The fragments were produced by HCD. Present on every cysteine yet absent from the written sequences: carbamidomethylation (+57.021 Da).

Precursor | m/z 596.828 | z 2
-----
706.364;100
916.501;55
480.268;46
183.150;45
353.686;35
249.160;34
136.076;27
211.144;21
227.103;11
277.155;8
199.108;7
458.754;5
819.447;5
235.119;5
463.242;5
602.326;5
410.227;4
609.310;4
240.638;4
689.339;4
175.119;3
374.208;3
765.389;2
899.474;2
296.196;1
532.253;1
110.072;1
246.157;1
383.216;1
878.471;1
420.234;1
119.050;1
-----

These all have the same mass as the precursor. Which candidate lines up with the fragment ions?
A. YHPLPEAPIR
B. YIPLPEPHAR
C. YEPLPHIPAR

The answer is YIPLPEPHAR, option B.

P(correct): 0.99
Fragment annotation: 175.119 y(1), 246.157 y(2), 383.216 y(3), 480.268 y(4), 609.310 y(5), 706.364 y(6), 353.686 y(6)^2+, 819.447 y(7), 410.227 y(7)^2+, 916.501 y(8), 458.754 y(8)^2+, 277.155 b(2), 374.208 b(3), 463.242 y(4)-NH3, 689.339 y(6)-NH3, 899.474 y(8)-NH3, 249.160 a(2), 183.150 internal IP-CO, 199.108 internal PE-CO, 211.144 internal IP, 227.103 internal PE, 235.119 internal PH, 532.253 internal PEPHA, 110.072 imm. H, 136.076 imm. Y